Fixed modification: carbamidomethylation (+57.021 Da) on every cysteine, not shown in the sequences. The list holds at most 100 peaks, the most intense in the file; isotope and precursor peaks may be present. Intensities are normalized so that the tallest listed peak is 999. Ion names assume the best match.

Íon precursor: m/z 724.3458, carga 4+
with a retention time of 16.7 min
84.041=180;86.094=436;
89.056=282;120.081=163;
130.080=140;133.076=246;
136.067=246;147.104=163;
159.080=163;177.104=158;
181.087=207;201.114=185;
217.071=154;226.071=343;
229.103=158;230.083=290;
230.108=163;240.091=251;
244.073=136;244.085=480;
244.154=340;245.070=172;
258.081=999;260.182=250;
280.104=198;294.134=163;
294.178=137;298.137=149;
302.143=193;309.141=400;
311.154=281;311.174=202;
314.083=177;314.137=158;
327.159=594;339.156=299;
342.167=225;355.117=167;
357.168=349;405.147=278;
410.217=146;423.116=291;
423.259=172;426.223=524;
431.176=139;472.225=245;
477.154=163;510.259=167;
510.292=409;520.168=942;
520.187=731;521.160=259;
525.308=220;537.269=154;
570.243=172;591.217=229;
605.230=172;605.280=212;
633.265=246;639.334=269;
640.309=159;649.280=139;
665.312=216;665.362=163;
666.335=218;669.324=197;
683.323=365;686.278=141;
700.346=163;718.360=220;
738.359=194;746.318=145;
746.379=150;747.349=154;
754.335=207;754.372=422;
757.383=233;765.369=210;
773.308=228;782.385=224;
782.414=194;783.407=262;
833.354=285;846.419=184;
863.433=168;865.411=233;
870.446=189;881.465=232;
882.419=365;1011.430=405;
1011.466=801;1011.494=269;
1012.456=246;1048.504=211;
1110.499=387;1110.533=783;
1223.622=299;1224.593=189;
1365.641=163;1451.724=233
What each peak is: 423.259 y3 | 510.292 y4 | 639.334 y5 | 754.372 y6 | 882.419 y7 | 1011.466 y8 | 1110.533 y9 | 1223.622 y10 | 1451.724 y12 | 683.323 b6 | 782.414 b7 | 881.465 b8 | 1048.504 y18-NH3++ | 537.269 b5-H2O | 665.312 b6-H2O | 765.369 b7-NH3 | 520.187 internal PCFD | 633.265 internal PCFDL | 86.094 imm(L/I) | 120.081 imm(F)
Best candidate: ENIPTQVVSAPCFDLLVEQDESYLK (98%)
Calculated mass: 2893.4055 Da
Error: -17.8 ppm
Intensity explained: 26%
Cleavages seen: 12 of 24
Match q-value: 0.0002
Protein's organism: Helicobacter pylori
Measured neutral mass: 2893.354 Da
Order taken from the database: E1-Q6, S9-F13, D14-L15, Y23-K25

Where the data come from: Sample details: organism: Helicobacter pylori. Cleavage enzyme: trypsin.